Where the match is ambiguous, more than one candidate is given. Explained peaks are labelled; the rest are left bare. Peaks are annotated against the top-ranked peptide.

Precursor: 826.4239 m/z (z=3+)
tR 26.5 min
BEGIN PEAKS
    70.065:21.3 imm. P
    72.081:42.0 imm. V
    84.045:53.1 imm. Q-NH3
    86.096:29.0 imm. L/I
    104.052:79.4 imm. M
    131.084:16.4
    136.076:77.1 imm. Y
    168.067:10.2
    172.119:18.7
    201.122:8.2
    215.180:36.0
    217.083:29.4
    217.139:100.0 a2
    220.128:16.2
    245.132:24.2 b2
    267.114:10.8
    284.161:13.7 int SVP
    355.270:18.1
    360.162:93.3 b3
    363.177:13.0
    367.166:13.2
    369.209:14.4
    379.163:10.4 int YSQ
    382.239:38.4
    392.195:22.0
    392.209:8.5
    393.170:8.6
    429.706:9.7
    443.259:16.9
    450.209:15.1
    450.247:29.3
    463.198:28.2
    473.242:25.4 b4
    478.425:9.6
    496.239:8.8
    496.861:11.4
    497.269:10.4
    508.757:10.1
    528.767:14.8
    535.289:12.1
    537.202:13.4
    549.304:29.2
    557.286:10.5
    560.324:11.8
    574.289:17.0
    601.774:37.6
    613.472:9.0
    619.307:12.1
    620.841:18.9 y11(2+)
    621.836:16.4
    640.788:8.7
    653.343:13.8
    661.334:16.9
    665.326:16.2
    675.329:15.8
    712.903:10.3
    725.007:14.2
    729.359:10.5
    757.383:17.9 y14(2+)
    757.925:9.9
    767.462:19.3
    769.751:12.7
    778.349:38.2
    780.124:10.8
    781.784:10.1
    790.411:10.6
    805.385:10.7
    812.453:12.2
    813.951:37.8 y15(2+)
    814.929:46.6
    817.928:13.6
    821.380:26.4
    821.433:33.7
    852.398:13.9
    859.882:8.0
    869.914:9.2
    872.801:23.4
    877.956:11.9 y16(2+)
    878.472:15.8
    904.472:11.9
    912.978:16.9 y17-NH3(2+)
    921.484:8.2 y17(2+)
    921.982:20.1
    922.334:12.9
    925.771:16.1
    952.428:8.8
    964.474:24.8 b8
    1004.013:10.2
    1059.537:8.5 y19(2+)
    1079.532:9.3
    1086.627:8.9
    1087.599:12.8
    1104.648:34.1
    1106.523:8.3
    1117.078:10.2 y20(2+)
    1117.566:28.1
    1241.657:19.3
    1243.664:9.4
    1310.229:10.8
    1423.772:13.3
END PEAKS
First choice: MLDLYSQISSVPIGYNHPALMK, probability 90%
Explained intensity: 36%
Bonds covered: 8 of 21
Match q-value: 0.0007
Source protein: 4-aminobutyrate aminotransferase, mitochondrial (ABAT, A0A5F5PIM6)
Residues: 93-114
Taxon: Equus caballus
Neutral mass: 2476.250 Da

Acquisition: This one is from Equus caballus. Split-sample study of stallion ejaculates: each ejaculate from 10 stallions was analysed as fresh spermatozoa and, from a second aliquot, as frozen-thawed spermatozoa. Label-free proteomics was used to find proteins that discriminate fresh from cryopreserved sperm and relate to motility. The sample: material: spermatozoa; method: reversed-phase UHPLC, positive ESI, Q-TOF, auto MS/MS, label-free. Protease for the digest: trypsin. MS/MS fragmentation: CID.